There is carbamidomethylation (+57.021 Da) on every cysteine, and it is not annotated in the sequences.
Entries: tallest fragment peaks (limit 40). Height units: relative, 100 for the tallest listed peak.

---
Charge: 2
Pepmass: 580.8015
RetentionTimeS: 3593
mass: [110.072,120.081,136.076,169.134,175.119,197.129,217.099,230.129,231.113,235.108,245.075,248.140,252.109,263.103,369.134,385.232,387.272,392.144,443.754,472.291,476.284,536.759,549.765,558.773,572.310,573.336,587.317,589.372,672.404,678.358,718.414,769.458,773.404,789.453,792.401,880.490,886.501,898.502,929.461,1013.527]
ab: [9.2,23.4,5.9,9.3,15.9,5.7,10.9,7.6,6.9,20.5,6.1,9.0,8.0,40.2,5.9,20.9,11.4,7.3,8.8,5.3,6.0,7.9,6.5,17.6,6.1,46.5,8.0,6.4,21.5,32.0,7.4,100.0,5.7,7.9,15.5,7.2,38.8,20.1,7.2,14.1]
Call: FDEPVGELVR (prob. 99%)
Monoisotopic mass: 1159.5873 Da | Share of listed intensity explained: 60% | Neutral mass: 1159.588 Da
Annotated peaks: 120.081 is F immonium | 169.134 is int. PV-CO | 175.119 is y1 | 197.129 is int. PV | 235.108 is a2 | 245.075 is int. DE | 263.103 is b2 | 385.232 is y7 2+ | 387.272 is y3 | 392.144 is b3 | 573.336 is y5 | 672.404 is y6 | 769.458 is y7 | 880.490 is y8-H2O | 898.502 is y8 | 1013.527 is y9
Probably mixed in: QFPAEITISR, charge 2, m/z 581.32; its peaks: 476.284 is y4 | 718.414 is y6 | 789.453 is y7 | 886.501 is y8

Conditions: Sample from Moorella thermoacetica ATCC 39073. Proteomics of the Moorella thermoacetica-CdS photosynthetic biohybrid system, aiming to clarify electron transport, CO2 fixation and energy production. Sample details: strain: ATCC 39073. Protease used: trypsin. Fragmentation by HCD; spectra measured on Orbitrap Fusion Lumos.